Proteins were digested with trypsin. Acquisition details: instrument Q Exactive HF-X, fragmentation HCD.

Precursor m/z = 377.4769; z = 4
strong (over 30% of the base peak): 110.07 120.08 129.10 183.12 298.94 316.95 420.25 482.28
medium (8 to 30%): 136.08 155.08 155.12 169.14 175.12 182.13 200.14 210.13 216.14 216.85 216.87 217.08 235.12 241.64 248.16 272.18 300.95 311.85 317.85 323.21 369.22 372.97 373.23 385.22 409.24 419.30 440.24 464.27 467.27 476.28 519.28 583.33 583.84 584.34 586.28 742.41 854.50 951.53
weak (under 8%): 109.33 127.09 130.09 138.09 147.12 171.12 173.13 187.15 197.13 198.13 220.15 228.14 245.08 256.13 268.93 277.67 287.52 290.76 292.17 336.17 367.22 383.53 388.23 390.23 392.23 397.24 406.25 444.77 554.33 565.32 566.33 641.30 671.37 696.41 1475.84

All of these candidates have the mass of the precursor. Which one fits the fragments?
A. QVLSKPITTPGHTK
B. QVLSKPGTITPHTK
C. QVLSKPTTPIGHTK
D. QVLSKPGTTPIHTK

It is B, QVLSKPGTITPHTK. The matched b and y ions number 7 for A, 12 for B, 7 for C and 8 for D.

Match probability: 99%
Fragment assignments:
y1-H2O+: 129.10
y4+: 482.28
Imm-H: 110.07
y9++: 476.28
b2-H2O+: 210.13
precursor-H2O++++: 372.97
y9+++: 317.85
a2+: 200.14
y9+: 951.53
y9-H2O++: 467.27
y2+: 248.16
y5+: 583.33
precursor-NH3++++: 373.23
y3+: 385.22
b3-H2O+: 323.21
y11++ isotope: 584.34
y8+: 854.50
y11++: 583.84
internal PGTI: 369.22
y4-H2O+: 464.27
y4++: 241.64
y6+: 696.41
internal PGT: 256.13
y5++: 292.17
y5-H2O+: 565.32
y7-H2O++: 390.23
b8-H2O++: 397.24
y1+: 147.12
internal TPH: 336.17
b2+: 228.14
y3-H2O+: 367.22
y1-NH3+: 130.09